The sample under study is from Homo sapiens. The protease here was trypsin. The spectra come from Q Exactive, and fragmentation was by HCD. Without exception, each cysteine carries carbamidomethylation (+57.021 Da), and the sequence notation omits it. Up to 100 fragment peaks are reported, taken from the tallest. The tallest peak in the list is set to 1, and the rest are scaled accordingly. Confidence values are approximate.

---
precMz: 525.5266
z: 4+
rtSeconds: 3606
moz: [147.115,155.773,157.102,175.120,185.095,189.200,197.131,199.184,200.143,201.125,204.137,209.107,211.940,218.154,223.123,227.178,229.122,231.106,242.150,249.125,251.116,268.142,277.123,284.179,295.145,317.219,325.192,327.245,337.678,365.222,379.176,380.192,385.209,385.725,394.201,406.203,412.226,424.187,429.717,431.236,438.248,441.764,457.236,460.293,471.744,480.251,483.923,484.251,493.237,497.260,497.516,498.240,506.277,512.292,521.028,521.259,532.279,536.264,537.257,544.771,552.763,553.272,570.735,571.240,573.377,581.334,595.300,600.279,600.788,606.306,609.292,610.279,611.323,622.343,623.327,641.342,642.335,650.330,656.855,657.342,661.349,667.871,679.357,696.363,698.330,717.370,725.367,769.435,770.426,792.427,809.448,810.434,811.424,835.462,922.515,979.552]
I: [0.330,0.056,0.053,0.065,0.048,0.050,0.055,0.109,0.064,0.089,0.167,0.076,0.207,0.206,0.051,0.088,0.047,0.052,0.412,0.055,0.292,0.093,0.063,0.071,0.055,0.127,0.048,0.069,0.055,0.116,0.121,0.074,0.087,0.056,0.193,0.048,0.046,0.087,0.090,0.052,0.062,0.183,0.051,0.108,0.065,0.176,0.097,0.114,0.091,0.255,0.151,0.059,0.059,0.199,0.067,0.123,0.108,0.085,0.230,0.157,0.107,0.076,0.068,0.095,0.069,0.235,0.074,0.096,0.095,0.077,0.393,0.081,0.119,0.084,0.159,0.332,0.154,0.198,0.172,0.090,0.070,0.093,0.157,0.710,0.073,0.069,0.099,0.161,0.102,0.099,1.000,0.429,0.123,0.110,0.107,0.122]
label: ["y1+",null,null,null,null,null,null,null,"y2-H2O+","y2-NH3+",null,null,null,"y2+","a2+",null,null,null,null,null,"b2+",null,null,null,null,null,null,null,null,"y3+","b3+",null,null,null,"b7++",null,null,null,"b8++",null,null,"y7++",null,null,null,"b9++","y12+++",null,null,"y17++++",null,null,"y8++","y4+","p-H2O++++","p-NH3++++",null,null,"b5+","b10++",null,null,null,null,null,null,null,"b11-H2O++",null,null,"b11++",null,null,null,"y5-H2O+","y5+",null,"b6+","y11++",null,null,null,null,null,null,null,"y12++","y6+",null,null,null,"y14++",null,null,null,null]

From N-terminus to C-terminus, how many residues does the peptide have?
The peptide has 18 residues.

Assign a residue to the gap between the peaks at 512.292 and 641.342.
The step is 129.050; glutamate (E) has residue mass 129.043 and matches it.

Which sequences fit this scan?
(ac)-AHQTGIHATEELKEFFAK (high)